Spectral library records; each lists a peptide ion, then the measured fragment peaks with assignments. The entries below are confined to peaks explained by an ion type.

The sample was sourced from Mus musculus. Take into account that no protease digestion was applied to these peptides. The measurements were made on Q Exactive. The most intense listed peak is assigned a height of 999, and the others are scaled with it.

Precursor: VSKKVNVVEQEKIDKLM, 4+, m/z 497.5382
102.0554	105	E immonium
104.0532	170	M immonium
150.0582	286	y1
159.1126	114	a2
187.1073	80	b2
263.1418	93	y2
313.1864	62	VNV internal
357.2136	73	KID internal
558.2998	61	y9-18^2
619.3508	75	y5
639.3834	66	b6-17
656.4119	130	b6
727.4808	167	a7
747.4314	88	y6
755.4785	126	b7
1232.6469	162	y10
1331.7173	66	y11
1445.7710	97	y12
1544.8242	111	y13
1672.9222	271	y14
1801.0232	243	y15
1870.0345	142	y16-18
1888.0510	999	y16
1987.1235	697	precursor
Confidence: 99%

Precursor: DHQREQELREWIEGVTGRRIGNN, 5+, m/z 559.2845
102.0550	19	E immonium
110.0714	37	H immonium
133.0605	14	y1
159.0916	18	W immonium
201.1225	13	VT internal
225.0979	17	a2
253.0924	65	b2
903.9292	11	b14^2
1043.5684	38	y10
1155.5767	37	y11-17
1172.6080	56	y11
1285.6875	15	y12
1471.7651	14	y13
1507.6799	17	b11
1620.7667	11	b12
1852.9735	22	y16-17
1869.9980	59	y16
1999.0527	24	y17
2412.2363	57	y20
2523.2739	255	y21-17
2540.2964	368	y21
2643.3005	67	b22-17
2660.3293	227	b22
2677.3462	379	y22
2792.3821	999	precursor
Confidence: 99%

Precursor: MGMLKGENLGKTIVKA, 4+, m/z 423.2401
104.0534	999	M immonium
161.0740	195	a2
187.0709	41	GE internal
187.1436	140	TI-28 internal
189.0690	244	b2
200.1391	38	y2-18
201.1233	106	y2-17
215.1389	113	TI internal
218.1495	378	y2
228.1702	140	VK internal
242.1857	97	LK internal
301.1135	37	GEN internal
302.1513	38	GML internal
317.2178	180	y3
320.1091	40	b3
400.2562	40	LGKT internal
430.3016	69	y4
531.3499	141	y5
659.4438	43	y6
716.4659	115	y7
1129.6479	307	y11
1240.7290	74	y12-17
1257.7487	246	y12
1370.8378	236	y13
1501.8792	94	y14
1558.8951	725	y15
Confidence: 99%

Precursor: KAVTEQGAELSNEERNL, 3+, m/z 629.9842
101.0712	124	Q immonium
102.0554	213	E immonium
129.0656	89	GA internal
132.1019	56	y1
173.1283	55	VT-28 internal
183.1125	50	b2-17
200.1387	60	b2
201.1229	69	VT internal
202.0816	58	SN internal
258.1085	53	EQ internal
299.2070	114	b3
400.2553	47	b4
402.2460	151	y3
529.3020	101	b5
531.2888	387	y4
624.3054	67	precursor-17^3
642.3168	85	y5-18
657.3564	146	b6
660.3283	314	y5
714.3792	405	b7
774.3722	562	y6
785.4161	400	b8
843.3927	79	y7-18
844.3806	260	y7-17
861.4034	913	y7
886.4626	50	a9
896.4457	86	b9-18
897.4284	78	b9-17
914.4558	999	b9
957.4639	136	y8-17
974.4880	209	y8
1027.5405	158	b10
1086.5101	66	y9-17
1103.5304	106	y9
1114.5652	78	b11
1357.6643	52	b13
1642.7996	97	b15
1756.8291	186	b16
1757.8322	263	b16 M+1
Confidence: 99%